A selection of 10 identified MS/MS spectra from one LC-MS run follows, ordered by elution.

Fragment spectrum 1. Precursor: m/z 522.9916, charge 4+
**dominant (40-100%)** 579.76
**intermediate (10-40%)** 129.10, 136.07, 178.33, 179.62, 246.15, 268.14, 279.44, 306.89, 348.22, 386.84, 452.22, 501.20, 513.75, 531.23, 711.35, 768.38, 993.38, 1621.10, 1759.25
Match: RHSATSAGYPPSYHTDDAR (confidence 90%)
PTMs: none
Theoretical neutral mass: 2087.9409 Da
Cleavages seen: 5 of 18
Taxon: Rhodotorula toruloides
Residues whose order the peaks leave open: R1-A7, P11-D17, A18-R19
Peak identities: 246.15 y2, 531.23 y9²⁺, 579.76 y10²⁺, 386.84 y10³⁺, 711.35 b7, 768.38 b8, 268.14 b5-H2O²⁺, 136.07 imm. Y

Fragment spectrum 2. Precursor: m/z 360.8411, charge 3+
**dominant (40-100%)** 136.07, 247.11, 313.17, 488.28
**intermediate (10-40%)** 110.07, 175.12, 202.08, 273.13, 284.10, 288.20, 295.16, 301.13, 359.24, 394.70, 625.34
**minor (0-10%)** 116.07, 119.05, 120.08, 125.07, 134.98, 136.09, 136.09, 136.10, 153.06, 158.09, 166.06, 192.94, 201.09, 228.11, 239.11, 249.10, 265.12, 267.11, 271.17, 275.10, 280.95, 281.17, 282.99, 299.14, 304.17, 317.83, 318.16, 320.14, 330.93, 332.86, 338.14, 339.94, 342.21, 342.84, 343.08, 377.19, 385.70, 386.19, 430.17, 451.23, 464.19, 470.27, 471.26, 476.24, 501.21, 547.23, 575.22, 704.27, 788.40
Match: EYYHEALR (confidence 99%)
PTMs: none
Theoretical neutral mass: 1079.5036 Da
Cleavages seen: 7 of 7
Residues whose order the peaks leave open: none
Peak identities: 175.12 y1, 288.20 y2, 359.24 y3, 488.28 y4, 625.34 y5, 313.17 y5²⁺, 788.40 y6, 394.70 y6²⁺, 476.24 y7²⁺, 317.83 y7³⁺, 158.09 y1-NH3, 271.17 y2-NH3, 136.09 y2-NH3²⁺, 342.21 y3-NH3, 470.27 y4-H2O, 304.17 y5-H2O²⁺, 385.70 y6-H2O²⁺, 386.19 y6-NH3²⁺, 275.10 b2-H2O, 575.22 b4-H2O, 704.27 b5-H2O, 265.12 a2, 201.09 internal-EA, 239.11 internal-HE-CO, 249.10 internal-HE-H2O, 267.11 internal-HE, 273.13 internal-YH-CO, 301.13 internal-YH, 320.14 internal-HEA-H2O, 338.14 internal-HEA, 430.17 internal-YHE, 451.23 internal-HEAL, 464.19 internal-YYH, 501.21 internal-YHEA, 110.07 imm. H, 136.07 imm. Y

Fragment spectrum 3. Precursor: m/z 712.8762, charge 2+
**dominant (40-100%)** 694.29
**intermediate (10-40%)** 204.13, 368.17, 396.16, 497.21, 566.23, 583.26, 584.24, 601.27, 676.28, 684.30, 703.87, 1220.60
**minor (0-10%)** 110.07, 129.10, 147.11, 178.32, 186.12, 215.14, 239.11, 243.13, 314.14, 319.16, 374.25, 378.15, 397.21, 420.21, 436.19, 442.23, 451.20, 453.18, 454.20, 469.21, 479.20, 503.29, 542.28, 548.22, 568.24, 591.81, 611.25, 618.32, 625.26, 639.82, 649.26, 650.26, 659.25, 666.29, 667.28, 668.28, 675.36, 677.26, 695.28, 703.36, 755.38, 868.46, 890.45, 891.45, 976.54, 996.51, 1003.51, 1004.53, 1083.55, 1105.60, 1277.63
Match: ELVSQIHDEARK (confidence 90%)
PTMs: none
Theoretical neutral mass: 1423.7419 Da
Cleavages seen: 9 of 11
Residues whose order the peaks leave open: E1-L2, A10-R11
Peak identities: 147.11 y1, 374.25 y3, 503.29 y4, 618.32 y5, 755.38 y6, 868.46 y7, 996.51 y8, 1083.55 y9, 542.28 y9²⁺, 591.81 y10²⁺, 243.13 b2, 639.82 b11²⁺, 129.10 y1-H2O, 215.14 a2, 703.87 precursor-H2O²⁺, 110.07 imm. H

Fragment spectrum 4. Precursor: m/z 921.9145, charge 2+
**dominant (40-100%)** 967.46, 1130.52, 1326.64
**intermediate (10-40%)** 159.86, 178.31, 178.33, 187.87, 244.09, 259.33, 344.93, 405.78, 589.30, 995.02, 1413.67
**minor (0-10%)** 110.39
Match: DQGESPVYTNYSNGGVR (confidence 90%)
PTMs: none
Theoretical neutral mass: 1841.8180 Da
Cleavages seen: 6 of 16
Taxon: Rhodotorula toruloides
Residues whose order the peaks leave open: D1-Q2, G3-E4, P6-V7, T9-Y11, S12-R17
Peak identities: 589.30 y6, 967.46 y9, 1130.52 y10, 1326.64 y12, 1413.67 y13, 244.09 b2

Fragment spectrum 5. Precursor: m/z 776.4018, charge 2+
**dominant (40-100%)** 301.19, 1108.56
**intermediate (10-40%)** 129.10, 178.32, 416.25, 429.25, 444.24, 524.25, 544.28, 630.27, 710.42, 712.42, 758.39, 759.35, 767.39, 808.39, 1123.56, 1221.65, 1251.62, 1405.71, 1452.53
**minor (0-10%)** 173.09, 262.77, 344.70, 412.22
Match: KSDLPGPEALDQPGK (confidence 90%)
PTMs: none
Theoretical neutral mass: 1550.7940 Da
Cleavages seen: 6 of 14
Residues whose order the peaks leave open: K1-D3, P5-L10, P13-G14
Peak identities: 301.19 y3, 429.25 y4, 544.28 y5, 1108.56 y11, 1221.65 y12, 444.24 b4, 1123.56 b11, 1251.62 b12, 1405.71 b14, 129.10 y1-H2O, 412.22 y4-NH3, 416.25 a4, 767.39 precursor-H2O²⁺

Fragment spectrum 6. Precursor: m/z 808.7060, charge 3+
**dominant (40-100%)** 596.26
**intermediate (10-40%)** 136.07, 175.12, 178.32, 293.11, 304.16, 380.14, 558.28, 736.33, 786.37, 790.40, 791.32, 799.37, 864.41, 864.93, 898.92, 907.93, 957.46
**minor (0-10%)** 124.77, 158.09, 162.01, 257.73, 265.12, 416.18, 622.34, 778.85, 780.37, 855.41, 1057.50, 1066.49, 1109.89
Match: YESMVSPLETGDTPREDGERR (confidence 90%)
PTMs: none
Theoretical neutral mass: 2423.1023 Da
Cleavages seen: 7 of 20
Residues whose order the peaks leave open: Y1-E2, P7-D12, T13-R20
Peak identities: 175.12 y1, 558.28 y9²⁺, 864.41 y15²⁺, 907.93 y16²⁺, 957.46 y17²⁺, 1066.49 y19²⁺, 293.11 b2, 380.14 b3, 158.09 y1-NH3, 855.41 y15-H2O²⁺, 898.92 y16-H2O²⁺, 1057.50 y19-H2O²⁺, 265.12 a2, 136.07 imm. Y

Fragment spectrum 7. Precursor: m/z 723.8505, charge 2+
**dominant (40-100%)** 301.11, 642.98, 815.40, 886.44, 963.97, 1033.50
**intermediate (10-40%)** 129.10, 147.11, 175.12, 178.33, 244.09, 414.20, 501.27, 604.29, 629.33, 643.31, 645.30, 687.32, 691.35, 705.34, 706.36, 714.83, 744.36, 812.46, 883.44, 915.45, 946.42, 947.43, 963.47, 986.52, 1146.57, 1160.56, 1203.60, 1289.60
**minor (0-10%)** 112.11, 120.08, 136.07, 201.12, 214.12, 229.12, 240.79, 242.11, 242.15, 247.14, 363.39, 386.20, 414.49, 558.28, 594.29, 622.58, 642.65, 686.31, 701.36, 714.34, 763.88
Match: NEGLFAADQPAASR (confidence 99%)
PTMs: none
Theoretical neutral mass: 1445.6899 Da
Cleavages seen: 9 of 13
Residues whose order the peaks leave open: N1-E2, P10-S13
Peak identities: 175.12 y1, 501.27 y5, 629.33 y6, 744.36 y7, 815.40 y8, 886.44 y9, 1033.50 y10, 1203.60 y12, 244.09 b2, 301.11 b3, 414.20 b4, 946.42 b9, 686.31 b7-NH3, 386.20 a4, 120.08 imm. F
Likely co-fragmented peptide: GVGM[Oxidation]VSSPLATSAPR (2+), giving 214.12 b3, 812.46 y8, 915.45 b10, 986.52 y10

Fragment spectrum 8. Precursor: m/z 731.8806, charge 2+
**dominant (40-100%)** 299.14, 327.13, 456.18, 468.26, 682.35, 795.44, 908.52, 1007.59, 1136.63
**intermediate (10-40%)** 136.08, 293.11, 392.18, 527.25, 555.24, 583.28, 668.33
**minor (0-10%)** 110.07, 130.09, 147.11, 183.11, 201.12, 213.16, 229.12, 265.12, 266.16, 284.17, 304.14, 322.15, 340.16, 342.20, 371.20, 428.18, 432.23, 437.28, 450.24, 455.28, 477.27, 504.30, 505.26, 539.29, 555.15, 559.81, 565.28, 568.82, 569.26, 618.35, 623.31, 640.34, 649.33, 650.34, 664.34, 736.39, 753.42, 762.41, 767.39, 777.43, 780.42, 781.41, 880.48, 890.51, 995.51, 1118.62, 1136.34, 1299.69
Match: YYEVILVDPSHK (confidence 99%)
PTMs: none
Theoretical neutral mass: 1461.7504 Da
Cleavages seen: 11 of 11
Residues whose order the peaks leave open: none
Peak identities: 147.11 y1, 284.17 y2, 371.20 y3, 468.26 y4, 583.28 y5, 682.35 y6, 795.44 y7, 908.52 y8, 1007.59 y9, 504.30 y9²⁺, 1136.63 y10, 568.82 y10²⁺, 1299.69 y11, 650.34 y11²⁺, 327.13 b2, 456.18 b3, 555.24 b4, 668.33 b5, 781.41 b6, 880.48 b7, 995.51 b8, 130.09 y1-NH3, 266.16 y2-H2O, 450.24 y4-H2O, 565.28 y5-H2O, 664.34 y6-H2O, 777.43 y7-H2O, 890.51 y8-H2O, 1118.62 y10-H2O, 559.81 y10-H2O²⁺, 299.14 a2, 428.18 a3, 527.25 a4, 640.34 a5, 753.42 a6, 201.12 internal-EV-CO, 213.16 internal-VI, 229.12 internal-EV, 265.12 internal-YE-CO, 293.11 internal-YE, 304.14 internal-PSH-H2O, 322.15 internal-PSH, 342.20 internal-EVI, 392.18 internal-YEV, 455.28 internal-EVIL, 505.26 internal-YEVI, 110.07 imm. H, 136.08 imm. Y

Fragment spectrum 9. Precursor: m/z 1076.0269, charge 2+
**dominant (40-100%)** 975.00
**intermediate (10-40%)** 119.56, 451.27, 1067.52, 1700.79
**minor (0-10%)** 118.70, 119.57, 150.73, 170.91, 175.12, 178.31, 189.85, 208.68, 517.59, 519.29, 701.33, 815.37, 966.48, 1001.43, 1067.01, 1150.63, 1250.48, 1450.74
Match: SDNRVENGEGVALLMDIYR (confidence 90%)
PTMs: none
Theoretical neutral mass: 2150.0426 Da
Cleavages seen: 6 of 18
Residues whose order the peaks leave open: S1-D2, N3-E6, G8-E9, G10-D16, I17-Y18
Peak identities: 175.12 y1, 451.27 y3, 1150.63 y10, 1450.74 y13, 975.00 y17²⁺, 701.33 b6, 815.37 b7, 1001.43 b9, 1700.79 b16, 966.48 y17-NH3²⁺, 1067.01 precursor-H2O²⁺, 1067.52 precursor-NH3²⁺

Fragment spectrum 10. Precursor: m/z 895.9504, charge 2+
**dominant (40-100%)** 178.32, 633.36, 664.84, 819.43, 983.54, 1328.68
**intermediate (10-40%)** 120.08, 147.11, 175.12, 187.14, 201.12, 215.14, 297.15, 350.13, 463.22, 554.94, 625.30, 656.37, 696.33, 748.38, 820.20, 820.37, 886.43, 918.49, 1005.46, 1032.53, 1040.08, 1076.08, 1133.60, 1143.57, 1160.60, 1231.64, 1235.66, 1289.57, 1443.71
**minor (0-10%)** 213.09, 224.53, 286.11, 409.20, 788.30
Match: LSFDPAQNVADPFLEK (confidence 99%)
PTMs: none
Theoretical neutral mass: 1789.8887 Da
Cleavages seen: 11 of 15
Residues whose order the peaks leave open: L1-S2, P12-E15
Peak identities: 147.11 y1, 633.36 y5, 748.38 y6, 819.43 y7, 918.49 y8, 1032.53 y9, 1160.60 y10, 1231.64 y11, 1328.68 y12, 664.84 y12²⁺, 1443.71 y13, 201.12 b2, 463.22 b4, 1143.57 y10-NH3, 213.09 internal-DP, 297.15 internal-PAQ, 350.13 internal-SFD, 120.08 imm. F

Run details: Species listed for the study: Yarrowia lipolytica and Rhodotorula toruloides. The sample: strain: IFO0880; material: cells; method: label-free data-dependent acquisition, Orbitrap Fusion Lumos. Proteins were cut into peptides with trypsin. The peptide ions were fragmented by HCD.